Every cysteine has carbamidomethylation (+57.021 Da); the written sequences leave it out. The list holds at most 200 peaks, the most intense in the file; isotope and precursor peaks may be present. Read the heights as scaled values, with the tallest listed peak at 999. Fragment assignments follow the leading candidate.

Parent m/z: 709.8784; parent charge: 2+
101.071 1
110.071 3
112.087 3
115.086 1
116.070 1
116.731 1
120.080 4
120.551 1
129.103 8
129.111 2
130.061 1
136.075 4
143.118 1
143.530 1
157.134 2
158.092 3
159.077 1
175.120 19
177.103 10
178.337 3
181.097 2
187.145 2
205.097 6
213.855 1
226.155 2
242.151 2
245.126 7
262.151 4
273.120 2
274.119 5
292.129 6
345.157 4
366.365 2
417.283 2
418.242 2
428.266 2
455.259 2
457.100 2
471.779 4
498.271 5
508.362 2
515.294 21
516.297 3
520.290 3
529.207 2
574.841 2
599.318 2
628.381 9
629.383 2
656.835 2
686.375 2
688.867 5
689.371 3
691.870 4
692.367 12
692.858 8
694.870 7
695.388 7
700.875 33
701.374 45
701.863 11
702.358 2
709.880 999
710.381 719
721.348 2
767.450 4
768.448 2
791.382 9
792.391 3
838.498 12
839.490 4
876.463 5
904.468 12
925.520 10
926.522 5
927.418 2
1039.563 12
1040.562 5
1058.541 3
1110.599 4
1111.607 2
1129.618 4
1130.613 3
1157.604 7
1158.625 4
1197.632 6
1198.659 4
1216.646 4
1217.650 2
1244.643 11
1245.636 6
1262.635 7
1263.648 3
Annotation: y1 +R at 175.120, y2 +S at 262.151, y4 +GV at 418.242, y5 +P at 515.294, y6 +L at 628.381, y8++ +AR at 428.266, y9++ +S at 471.779, b2 +GF at 205.097, b3 +S at 292.129, b8 at 791.382, b9 +L at 904.468, b11 +PG at 1058.541, b12 +V at 1157.604, b13 +S at 1244.643, y1-NH3 at 158.092, y2-NH3 at 245.126, y5-NH3 at 498.271, y7-NH3 at 767.450, y8-NH3 at 838.498, y9-NH3 at 925.520, y10-NH3 at 1039.563, y10-NH3++ at 520.290, y11-NH3 at 1110.599, y12-NH3 at 1197.632, y12-NH3++ at 599.318, b3-H2O at 274.119, b4-H2O at 345.157, a2 at 177.103, a12 at 1129.618, a13 at 1216.646, precursor-H2O++ at 700.875, precursor-NH3++ at 701.374, precursor++ at 709.880, internal SA at 159.077, internal SAN at 273.120, imm(R-NH3) at 112.087, imm(F) at 120.080, y5 M+1 at 516.297, y6 M+1 at 629.383, precursor++ M+1 at 710.381, y7-NH3 M+1 at 768.448, b8 M+1 at 792.391, y9-NH3 M+1 at 926.522, y10-NH3 M+1 at 1040.562, y11-NH3 M+1 at 1111.607, a12 M+1 at 1130.613, a13 M+1 at 1217.650, b13 M+1 at 1245.636
Candidates:
  GFSANSARLPGVSR, 0.99
Elemental formula: C60H99N21O19
Calculated monoisotopic mass: 1417.7426 Da
Mass error: -0.3 ppm
Intensity explained: 93%
Cleavages seen: 10 of 13
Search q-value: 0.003
Precursor neutral mass: 1417.742 Da
Order taken from the database: G1-F2, A4-N5, A7-R8

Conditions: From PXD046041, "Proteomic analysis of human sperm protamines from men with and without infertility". The sample was obtained from Homo sapiens. The sample: material: sperm; extract: acid-extracted protamines, gel bands of protamine 1 and 2. The peptides come from proteins digested with trypsin. Acquisition was done on Orbitrap Fusion Lumos.